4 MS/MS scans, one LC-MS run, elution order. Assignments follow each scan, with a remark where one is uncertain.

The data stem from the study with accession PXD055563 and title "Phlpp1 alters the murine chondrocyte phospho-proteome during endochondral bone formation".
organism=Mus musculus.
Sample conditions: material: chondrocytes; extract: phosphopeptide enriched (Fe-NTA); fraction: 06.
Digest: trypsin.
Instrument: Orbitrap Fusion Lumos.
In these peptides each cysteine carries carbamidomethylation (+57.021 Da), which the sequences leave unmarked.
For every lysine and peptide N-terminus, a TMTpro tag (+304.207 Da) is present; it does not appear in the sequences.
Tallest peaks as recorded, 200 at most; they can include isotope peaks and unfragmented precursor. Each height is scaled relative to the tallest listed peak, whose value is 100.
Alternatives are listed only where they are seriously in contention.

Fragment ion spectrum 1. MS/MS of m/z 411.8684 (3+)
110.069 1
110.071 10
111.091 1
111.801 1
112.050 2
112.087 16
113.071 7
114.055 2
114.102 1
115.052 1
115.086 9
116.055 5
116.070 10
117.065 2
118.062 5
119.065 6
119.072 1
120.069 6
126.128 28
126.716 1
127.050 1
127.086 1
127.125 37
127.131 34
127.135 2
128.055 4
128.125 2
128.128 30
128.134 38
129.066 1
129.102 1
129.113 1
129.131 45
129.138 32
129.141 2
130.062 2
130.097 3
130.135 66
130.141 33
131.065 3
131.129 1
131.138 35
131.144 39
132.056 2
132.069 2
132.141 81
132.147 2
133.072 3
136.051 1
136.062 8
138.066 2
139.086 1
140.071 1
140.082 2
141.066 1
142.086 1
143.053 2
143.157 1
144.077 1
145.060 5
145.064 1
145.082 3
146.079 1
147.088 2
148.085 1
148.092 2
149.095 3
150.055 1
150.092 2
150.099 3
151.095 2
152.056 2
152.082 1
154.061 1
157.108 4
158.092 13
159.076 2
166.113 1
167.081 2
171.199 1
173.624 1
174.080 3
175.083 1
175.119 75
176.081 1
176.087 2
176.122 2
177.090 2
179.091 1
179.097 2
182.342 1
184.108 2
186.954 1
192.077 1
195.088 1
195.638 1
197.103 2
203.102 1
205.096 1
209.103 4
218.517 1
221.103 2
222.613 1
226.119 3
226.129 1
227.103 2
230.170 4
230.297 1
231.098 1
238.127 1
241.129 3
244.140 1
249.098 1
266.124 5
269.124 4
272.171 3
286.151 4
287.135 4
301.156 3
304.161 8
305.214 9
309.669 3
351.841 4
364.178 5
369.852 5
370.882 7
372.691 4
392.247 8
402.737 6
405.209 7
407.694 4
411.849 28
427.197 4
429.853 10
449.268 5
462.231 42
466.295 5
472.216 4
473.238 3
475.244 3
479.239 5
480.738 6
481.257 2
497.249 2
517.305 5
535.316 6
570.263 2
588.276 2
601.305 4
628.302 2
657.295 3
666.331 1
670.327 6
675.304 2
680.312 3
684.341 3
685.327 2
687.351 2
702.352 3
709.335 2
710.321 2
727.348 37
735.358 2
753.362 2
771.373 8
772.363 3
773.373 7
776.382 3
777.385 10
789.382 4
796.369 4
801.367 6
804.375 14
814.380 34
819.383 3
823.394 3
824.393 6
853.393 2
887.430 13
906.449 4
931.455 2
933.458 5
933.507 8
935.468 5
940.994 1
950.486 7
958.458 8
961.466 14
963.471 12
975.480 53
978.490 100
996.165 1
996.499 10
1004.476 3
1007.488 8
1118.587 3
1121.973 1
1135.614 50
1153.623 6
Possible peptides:
1. SGS[+79.9663]RGTER: 0.99
Explained peaks: 132.141 reporter, 175.119 y(1), 130.135 reporter, 129.131 reporter, 462.231 y(4), 131.144 reporter, 128.134 reporter, 127.125 reporter, 131.138 reporter, 127.131 reporter, 130.141 reporter, 129.138 reporter, 128.128 reporter, 126.128 reporter, 112.087 imm R-NH3, 158.092 y(1)-NH3, 305.214 cleaved tag, 392.247 b(1), 304.161 y(2), 405.209 y(3), 449.268 b(2), 157.108 y(1)-H2O, 372.691 y(7)-H3PO4^2, 287.135 y(2)-NH3, 286.151 y(2)-H2O, 601.305 y(5)-NH3, 301.156 y(5)-NH3^2, 772.363 b(4), 309.669 y(5)^2, 481.257 b(7)-H3PO4^2, 176.122 y(1) isotope, 588.276 a(3), 132.147 reporter, 128.125 reporter, 127.135 reporter, 129.141 reporter, 687.351 y(6)-H3PO4, 222.613 y(4)-H2O^2, 129.113 imm R

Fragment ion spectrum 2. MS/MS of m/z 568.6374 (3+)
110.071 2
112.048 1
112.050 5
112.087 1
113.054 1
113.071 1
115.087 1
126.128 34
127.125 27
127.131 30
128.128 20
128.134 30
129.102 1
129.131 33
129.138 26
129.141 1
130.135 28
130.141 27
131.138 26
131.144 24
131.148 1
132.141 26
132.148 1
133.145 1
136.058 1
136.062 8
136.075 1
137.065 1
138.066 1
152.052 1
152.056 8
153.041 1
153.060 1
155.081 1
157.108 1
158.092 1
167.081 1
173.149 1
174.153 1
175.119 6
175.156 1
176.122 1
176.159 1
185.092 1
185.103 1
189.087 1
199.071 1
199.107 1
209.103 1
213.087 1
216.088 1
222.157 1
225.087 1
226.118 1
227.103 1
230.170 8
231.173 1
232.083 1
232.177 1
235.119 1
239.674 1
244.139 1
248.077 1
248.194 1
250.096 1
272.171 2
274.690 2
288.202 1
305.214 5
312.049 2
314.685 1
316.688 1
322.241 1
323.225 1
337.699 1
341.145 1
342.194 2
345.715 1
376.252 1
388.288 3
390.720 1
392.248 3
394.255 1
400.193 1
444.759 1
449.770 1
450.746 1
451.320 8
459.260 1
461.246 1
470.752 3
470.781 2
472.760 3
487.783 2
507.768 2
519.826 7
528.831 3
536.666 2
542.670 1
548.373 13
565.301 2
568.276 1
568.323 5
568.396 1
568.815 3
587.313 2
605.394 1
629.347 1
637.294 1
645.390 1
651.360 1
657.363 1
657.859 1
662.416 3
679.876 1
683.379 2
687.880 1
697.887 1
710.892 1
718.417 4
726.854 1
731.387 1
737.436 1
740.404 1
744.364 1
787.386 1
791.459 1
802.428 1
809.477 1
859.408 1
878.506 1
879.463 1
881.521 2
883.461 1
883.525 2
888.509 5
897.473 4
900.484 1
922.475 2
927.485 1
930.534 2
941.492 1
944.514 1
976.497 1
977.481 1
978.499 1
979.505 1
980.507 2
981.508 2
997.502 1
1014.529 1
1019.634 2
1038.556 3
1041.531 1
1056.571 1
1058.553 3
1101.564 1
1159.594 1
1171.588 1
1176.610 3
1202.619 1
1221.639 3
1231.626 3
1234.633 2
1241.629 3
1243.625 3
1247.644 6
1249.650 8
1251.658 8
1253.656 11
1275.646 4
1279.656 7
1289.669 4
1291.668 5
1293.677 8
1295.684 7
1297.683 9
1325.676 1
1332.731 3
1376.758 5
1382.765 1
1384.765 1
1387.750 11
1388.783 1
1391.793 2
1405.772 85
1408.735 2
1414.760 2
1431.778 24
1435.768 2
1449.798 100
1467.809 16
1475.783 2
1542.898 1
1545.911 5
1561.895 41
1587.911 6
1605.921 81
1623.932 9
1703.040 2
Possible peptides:
1. STS[+79.9663]RPENPK: 0.45
2. ST[+79.9663]SRPENPK: 0.40
3. S[+79.9663]TSRPENPK: 0.05
Explained peaks for the leading candidate: 126.128 reporter, 129.131 reporter, 127.131 reporter, 128.134 reporter, 130.135 reporter, 127.125 reporter, 130.141 reporter, 132.141 reporter, 129.138 reporter, 131.138 reporter, 131.144 reporter, 128.128 reporter, 548.373 y(2), 451.320 y(1), 305.214 cleaved tag, 888.509 y(5), 718.417 b(4)-H3PO4, 1058.553 b(7)-H3PO4, 472.760 b(6)-H3PO4^2, 662.416 y(3), 392.248 b(1), 274.690 y(2)^2, 132.148 reporter, 944.514 b(6)-H3PO4, 444.759 y(5)^2, 112.087 imm R-NH3, 133.145 reporter, 129.141 reporter, 131.148 reporter, 645.390 y(3)-NH3, 791.459 y(4)

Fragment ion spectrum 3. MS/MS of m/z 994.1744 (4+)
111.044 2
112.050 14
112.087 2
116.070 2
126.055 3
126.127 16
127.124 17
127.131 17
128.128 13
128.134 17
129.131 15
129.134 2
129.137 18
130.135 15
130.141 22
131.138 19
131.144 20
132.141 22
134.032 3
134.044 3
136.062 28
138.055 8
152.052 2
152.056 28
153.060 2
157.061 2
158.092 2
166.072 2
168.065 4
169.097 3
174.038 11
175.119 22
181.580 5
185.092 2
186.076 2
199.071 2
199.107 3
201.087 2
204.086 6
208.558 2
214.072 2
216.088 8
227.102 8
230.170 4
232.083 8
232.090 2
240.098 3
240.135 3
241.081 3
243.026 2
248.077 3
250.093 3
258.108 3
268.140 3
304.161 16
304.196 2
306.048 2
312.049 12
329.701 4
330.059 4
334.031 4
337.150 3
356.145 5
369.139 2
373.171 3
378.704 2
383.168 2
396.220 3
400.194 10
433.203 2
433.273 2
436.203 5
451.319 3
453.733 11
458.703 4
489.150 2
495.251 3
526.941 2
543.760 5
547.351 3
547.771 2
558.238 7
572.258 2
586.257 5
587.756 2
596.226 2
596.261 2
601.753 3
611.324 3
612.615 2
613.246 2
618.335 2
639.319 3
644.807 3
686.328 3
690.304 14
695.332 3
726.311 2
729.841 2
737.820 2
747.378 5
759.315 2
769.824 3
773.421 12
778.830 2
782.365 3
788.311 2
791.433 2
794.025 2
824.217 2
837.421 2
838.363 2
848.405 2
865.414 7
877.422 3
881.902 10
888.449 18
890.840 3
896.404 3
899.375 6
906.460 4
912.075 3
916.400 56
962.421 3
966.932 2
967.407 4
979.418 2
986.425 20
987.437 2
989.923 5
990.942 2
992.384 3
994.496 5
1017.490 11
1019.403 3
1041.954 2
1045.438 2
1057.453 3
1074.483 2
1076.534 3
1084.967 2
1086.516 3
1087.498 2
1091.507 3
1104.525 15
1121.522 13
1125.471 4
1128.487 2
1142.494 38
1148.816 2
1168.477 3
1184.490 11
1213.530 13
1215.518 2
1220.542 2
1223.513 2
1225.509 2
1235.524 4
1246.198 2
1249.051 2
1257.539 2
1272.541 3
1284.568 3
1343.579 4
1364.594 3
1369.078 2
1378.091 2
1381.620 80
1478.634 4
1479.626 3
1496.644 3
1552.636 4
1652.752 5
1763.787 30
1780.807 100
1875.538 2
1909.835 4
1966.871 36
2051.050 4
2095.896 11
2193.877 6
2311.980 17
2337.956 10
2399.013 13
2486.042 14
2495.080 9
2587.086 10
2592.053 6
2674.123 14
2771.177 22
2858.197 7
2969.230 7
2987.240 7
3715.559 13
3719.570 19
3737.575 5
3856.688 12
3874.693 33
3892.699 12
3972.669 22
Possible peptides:
1. QRS[+79.9663]DDESPSTSSGSSDADQRDPAAPEPEEQEER: 0.90
2. QRSDDES[+79.9663]PSTSSGSSDADQRDPAAPEPEEQEER: 0.05
Explained peaks for the leading candidate: 1780.807 y(15), 1381.620 y(12), 916.400 y(7), 1142.494 y(9), 1966.871 y(17), 1763.787 y(15)-NH3, 132.141 reporter, 175.119 y(1), 130.141 reporter, 986.425 b(5), 131.144 reporter, 131.138 reporter, 888.449 b(5)-H3PO4, 129.137 reporter, 127.131 reporter, 127.124 reporter, 128.134 reporter, 126.127 reporter, 304.161 y(2), 130.135 reporter, 129.131 reporter, 1104.525 b(7)-H3PO4, 690.304 y(5), 128.128 reporter, 1213.530 y(10), 773.421 b(4)-H3PO4, 1017.490 b(6)-H3PO4, 1184.490 b(7)-H2O, 2095.896 b(18)-H3PO4, 881.902 y(15)-H2O^2, 400.194 internal DQR, 2495.080 b(21)-H3PO4, 227.102 internal PE, 558.238 b(6)^2, 2193.877 b(18), 899.375 y(7)-NH3, 436.203 b(4)^2, 1652.752 y(14), 356.145 internal EPE, 989.923 parent-NH3^4, 1909.835 b(16)-H3PO4, 329.701 b(3)-H3PO4^2, 1478.634 y(13)-H2O, 458.703 y(7)^2, 1125.471 y(9)-NH3, 1235.524 y(23)-NH3^2, 601.753 b(7)^2, 240.098 internal EQ-H2O, 1479.626 y(13)-H2O isotope, 644.807 b(9)-H3PO4^2, 1284.568 y(11), 373.171 internal SPST, 1496.644 y(13), 199.107 internal PE-CO, 258.108 internal EQ, 1364.594 y(12)-NH3, 695.332 b(10)-H3PO4^2, 782.365 b(12)-H3PO4^2, 240.135 internal PAA, 169.097 internal PA, 1045.438 y(8), 1084.967 y(19)^2, 1378.091 y(26)-NH3^2, 433.203 y(3), 1128.487 y(20)^2, 778.830 b(11)-H2O^2, 433.273 b(1), 185.092 internal SP, 990.942 b(17)-H3PO4^2, 158.092 y(1)-NH3, 987.437 b(5) isotope, 112.087 imm R-NH3, 613.246 internal PEEQE, 129.134 reporter, 232.090 internal SSG

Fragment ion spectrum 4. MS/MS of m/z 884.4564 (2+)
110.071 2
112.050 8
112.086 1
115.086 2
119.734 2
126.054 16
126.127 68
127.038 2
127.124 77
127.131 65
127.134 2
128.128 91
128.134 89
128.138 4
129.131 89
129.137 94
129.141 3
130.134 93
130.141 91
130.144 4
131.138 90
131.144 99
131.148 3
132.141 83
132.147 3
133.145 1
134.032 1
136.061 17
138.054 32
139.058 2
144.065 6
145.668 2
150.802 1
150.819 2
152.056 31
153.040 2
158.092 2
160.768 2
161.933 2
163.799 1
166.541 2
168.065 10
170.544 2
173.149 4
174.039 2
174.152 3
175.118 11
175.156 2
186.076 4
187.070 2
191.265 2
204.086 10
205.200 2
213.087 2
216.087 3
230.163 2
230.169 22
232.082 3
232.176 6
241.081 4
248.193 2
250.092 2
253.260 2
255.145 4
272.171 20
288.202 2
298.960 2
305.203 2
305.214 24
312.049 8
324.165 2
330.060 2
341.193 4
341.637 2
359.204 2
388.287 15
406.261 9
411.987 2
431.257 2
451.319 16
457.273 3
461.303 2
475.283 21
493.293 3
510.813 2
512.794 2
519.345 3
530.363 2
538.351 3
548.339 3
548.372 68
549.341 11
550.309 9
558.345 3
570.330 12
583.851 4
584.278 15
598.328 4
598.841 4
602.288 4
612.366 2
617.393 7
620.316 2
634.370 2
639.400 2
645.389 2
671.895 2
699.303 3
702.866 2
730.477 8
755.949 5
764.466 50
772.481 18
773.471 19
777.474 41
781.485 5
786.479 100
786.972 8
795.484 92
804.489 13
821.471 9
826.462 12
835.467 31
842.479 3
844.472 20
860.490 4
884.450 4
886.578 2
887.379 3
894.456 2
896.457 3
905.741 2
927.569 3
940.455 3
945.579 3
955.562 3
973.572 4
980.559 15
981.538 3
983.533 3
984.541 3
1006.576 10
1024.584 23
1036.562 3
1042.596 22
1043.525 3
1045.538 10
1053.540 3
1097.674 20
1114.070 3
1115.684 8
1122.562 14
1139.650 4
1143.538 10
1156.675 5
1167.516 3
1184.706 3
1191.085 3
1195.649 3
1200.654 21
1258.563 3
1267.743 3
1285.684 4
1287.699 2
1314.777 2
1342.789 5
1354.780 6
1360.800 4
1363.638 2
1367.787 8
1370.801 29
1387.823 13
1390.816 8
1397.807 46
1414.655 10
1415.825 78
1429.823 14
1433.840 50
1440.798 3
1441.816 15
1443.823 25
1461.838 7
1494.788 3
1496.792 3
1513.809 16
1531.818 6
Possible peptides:
1. TS[+79.9663]PNRLS[+79.9663]PK: 0.98
Explained peaks: 131.144 reporter, 129.137 reporter, 130.134 reporter, 130.141 reporter, 128.128 reporter, 131.138 reporter, 128.134 reporter, 129.131 reporter, 132.141 reporter, 127.124 reporter, 126.127 reporter, 548.372 y(2), 127.131 reporter, 835.467 parent-H3PO4^2, 305.214 cleaved tag, 475.283 b(2)-H3PO4, 1097.674 y(7)-H3PO4, 451.319 y(1), 1122.562 b(7)-H3PO4, 549.341 y(7)-H3PO4^2, 406.261 b(1), 730.477 y(4)-H3PO4, 617.393 y(3)-H3PO4, 128.138 reporter, 130.144 reporter, 884.450 parent^2, 598.328 y(7)^2, 955.562 b(6)-H3PO4, 842.479 b(5)-H3PO4, 131.148 reporter, 132.147 reporter, 129.141 reporter, 1195.649 y(7), 1053.540 b(6), 940.455 b(5), 886.578 y(5)-H3PO4, 530.363 y(2)-H2O, 127.134 reporter, 133.145 reporter, 112.086 imm R-NH3